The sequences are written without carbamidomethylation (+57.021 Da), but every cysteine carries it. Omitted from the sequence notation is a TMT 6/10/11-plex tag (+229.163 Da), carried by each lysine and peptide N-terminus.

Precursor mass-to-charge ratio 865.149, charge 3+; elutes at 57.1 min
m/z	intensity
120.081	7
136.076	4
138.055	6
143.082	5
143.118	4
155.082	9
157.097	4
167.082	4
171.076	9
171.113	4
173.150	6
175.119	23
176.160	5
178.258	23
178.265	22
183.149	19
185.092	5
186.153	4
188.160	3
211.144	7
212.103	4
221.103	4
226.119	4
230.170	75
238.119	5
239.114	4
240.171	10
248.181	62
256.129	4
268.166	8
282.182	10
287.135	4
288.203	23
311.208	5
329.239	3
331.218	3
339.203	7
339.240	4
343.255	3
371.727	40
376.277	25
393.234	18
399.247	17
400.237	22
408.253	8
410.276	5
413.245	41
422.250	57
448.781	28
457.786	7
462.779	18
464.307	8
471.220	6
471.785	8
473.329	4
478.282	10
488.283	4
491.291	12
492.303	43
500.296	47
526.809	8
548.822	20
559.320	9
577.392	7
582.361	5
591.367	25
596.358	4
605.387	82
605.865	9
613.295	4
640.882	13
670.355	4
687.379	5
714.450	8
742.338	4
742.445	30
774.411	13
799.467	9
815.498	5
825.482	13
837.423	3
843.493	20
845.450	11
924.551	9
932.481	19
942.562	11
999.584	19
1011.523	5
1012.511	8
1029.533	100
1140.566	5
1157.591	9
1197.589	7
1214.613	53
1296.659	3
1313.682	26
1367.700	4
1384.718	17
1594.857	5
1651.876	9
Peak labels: y1 at 175.119 | y2 at 288.203 | y4 at 488.283 | y5 at 559.320 | y6 at 687.379 | y7 at 774.411 | y8 at 845.450 | y9 at 932.481 | y10 at 1029.533 | y11 at 1157.591 | y12 at 1214.613 | y13 at 1313.682 | y14 at 1384.718 | y16 at 1594.857 | y17 at 1651.876 | b1 at 393.234 | b2 at 492.303 | b3 at 605.387 | b4 at 742.445 | b4^2 at 371.727 | b5 at 843.493 | b5^2 at 422.250 | b6 at 942.562 | b6^2 at 471.785 | b7 at 999.584 | b7^2 at 500.296 | b8^2 at 548.822 | b10^2 at 640.882 | y6-NH3 at 670.355 | y10-H2O at 1011.523 | y10-NH3 at 1012.511 | y11-NH3 at 1140.566 | y12-NH3 at 1197.589 | y13-NH3 at 1296.659 | y14-NH3 at 1367.700 | b5-H2O at 825.482 | b5-H2O^2 at 413.245 | b6-H2O at 924.551 | b6-H2O^2 at 462.779 | b7-H2O^2 at 491.291 | b9-H2O^2 at 596.358 | a2 at 464.307 | a3 at 577.392 | a4 at 714.450 | a5 at 815.498 | internal-AA at 143.082 | internal-AV-CO at 143.118 | internal-GP at 155.082 | internal-VG at 157.097 | internal-PS-H2O at 167.082 | internal-AV at 171.113 | internal-PI-CO at 183.149 | internal-PS at 185.092 | internal-PI at 211.144 | internal-HT-H2O at 221.103 | internal-QP at 226.119 | internal-PSA-H2O at 238.119 | internal-HT at 239.114 | internal-PSA at 256.129 | internal-GPI at 268.166 | internal-PIA at 282.182 | internal-ASQ at 287.135 | internal-GPIA at 339.203 | internal-PSASQ at 471.220 | Imm-Y at 136.076 | intact tag at 230.170
Top candidate: YVIHTVGPIAVGQPSASQAAELR (high)
Bonds covered: 21 of 22 | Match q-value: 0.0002 | Observed mass: 2592.425 Da

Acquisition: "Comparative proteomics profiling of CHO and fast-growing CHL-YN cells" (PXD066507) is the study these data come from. The sample was taken from Cricetulus griseus. The sample: tmt channels: CHO-K1-IgG cells, CHL-YN-IgG cells, lung tissue (triplicates); fraction: 12. Digestion: trypsin. Which instrument and fragmentation? Orbitrap Fusion Lumos and HCD.